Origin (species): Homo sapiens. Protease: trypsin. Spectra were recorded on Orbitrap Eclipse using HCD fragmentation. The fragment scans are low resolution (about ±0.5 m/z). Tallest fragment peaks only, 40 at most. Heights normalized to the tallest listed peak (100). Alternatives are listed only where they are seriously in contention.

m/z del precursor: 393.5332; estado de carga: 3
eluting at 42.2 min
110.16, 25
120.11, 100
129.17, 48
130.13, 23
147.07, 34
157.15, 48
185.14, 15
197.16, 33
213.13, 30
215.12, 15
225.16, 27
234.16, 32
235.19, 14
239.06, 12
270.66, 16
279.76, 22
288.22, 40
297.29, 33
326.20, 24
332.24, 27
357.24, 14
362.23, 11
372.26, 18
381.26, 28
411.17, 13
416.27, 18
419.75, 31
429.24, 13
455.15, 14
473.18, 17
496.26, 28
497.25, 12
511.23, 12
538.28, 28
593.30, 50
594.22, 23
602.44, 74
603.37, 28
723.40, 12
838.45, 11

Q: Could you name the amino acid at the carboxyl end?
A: That is lysine (K).

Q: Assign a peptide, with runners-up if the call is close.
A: FSHTLPDFSK
Chance of being right: 0.99

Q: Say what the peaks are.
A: 147.07: y1, 234.16: y2, 381.26: y3, 496.26: y4, 593.30: y5, 297.29: y5++, 372.26: b3, 129.17: y1-H2O, 455.15: b4-H2O, 110.16: imm. H, 120.11: imm. F, 497.25: y4 isotope, 594.22: y5 isotope

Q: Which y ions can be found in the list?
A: y1, y2, y3, y4 and y5.